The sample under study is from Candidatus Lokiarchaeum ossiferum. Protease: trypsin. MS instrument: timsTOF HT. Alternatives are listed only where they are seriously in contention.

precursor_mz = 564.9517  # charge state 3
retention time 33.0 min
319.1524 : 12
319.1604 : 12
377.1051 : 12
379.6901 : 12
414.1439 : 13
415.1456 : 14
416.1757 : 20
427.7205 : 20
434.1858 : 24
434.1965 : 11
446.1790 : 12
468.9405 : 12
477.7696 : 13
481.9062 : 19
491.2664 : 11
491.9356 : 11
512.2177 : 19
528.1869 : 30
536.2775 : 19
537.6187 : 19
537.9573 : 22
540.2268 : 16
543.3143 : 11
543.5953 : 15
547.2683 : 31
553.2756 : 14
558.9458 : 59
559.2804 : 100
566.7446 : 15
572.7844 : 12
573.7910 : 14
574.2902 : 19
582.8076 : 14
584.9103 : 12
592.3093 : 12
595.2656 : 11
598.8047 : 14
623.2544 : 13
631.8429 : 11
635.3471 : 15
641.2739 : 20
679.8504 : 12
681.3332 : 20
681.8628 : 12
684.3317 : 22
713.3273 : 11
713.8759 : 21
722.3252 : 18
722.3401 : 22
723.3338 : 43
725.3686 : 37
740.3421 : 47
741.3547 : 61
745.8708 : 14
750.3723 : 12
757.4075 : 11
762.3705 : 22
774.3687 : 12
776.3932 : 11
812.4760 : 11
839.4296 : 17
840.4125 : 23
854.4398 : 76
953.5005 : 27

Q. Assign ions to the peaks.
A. 319.1604 -> y3 +N(deam)GK; 434.1858 -> y4 +D; 547.2683 -> y5 +I; 684.3317 -> y6 +H; 741.3547 -> y7 +G; 854.4398 -> y8 +I; 427.7205 -> y8++; 953.5005 -> y9 +V; 713.8759 -> y13++; 414.1439 -> b3 +EHM(ox); 528.1869 -> b4 +N; 641.2739 -> b5 +L; 740.3421 -> b6 +V; 573.7910 -> b10++; 416.1757 -> y4-H2O; 723.3338 -> y7-H2O; 631.8429 -> y12-NH3++; 623.2544 -> b5-H2O; 722.3252 -> b6-H2O; 558.9458 -> prec-H2O+++; 559.2804 -> prec-NH3+++; 574.2902 -> b10++ 13C

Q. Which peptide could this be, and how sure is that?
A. EHM(ox)NLVVIGHIDN(deam)GK, 95%

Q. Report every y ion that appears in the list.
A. y3, y4, y5, y6, y7, y8, y9 and y13.

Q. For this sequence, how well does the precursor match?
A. Error in ppm: +1.9 (calculated m/z 564.9506).

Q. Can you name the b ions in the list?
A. b3, b4, b5, b6 and b10.